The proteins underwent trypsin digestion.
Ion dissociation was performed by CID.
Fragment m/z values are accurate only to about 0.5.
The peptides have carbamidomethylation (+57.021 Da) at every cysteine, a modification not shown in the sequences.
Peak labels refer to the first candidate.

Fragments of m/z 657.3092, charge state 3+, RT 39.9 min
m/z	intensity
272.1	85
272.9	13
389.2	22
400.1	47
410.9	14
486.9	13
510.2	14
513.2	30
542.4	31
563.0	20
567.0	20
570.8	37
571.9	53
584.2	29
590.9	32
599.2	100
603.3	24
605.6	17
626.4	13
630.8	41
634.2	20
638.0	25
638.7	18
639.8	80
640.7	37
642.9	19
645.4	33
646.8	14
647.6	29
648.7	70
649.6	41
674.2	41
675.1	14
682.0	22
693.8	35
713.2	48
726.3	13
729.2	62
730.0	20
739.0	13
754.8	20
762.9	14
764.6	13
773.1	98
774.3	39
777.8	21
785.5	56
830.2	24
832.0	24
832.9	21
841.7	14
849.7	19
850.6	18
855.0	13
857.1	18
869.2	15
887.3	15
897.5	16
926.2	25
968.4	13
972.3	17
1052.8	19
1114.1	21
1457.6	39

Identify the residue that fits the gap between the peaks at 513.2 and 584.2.
The match is alanine (A): gap 71.0, residue mass 71.0.

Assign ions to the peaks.
272.1	y2 +PR
400.1	y3 +Q
513.2	y4 +L
584.2	y5 +A
542.4	y10(2+)
570.8	y11(2+) +G
599.2	y12(2+) +G
648.7	y13(2+) +V
777.8	y15(2+) +EE
841.7	y16(2+) +Q
674.2	b6
773.1	b7 +V
830.2	b8 +G
887.3	b9 +G
693.8	b14(2+)
1457.6	b15 +A
729.2	b15(2+)
785.5	b16(2+) +L
849.7	b17(2+) +Q
968.4	y9-H2O
897.5	y17-H2O(2+)
869.2	b9-H2O
713.2	y14(2+) or y6
675.1	b6 isotope
774.3	b7 isotope

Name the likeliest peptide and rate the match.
{"ASEQEEVGGPEGSEALQPR": "almost certain, 99%"}

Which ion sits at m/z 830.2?
m/z 830.2 is due to b8, that is, the first 8 residues (ASEQEEVG), charge 1+.

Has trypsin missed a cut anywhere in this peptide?
No missed sites.

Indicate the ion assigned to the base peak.
Assignment for m/z 599.2: y12(2+), i.e. the last 12 residues (GGPEGSEALQPR), charge 2+.

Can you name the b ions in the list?
b6, b7, b8, b9, b14, b15, b16 and b17.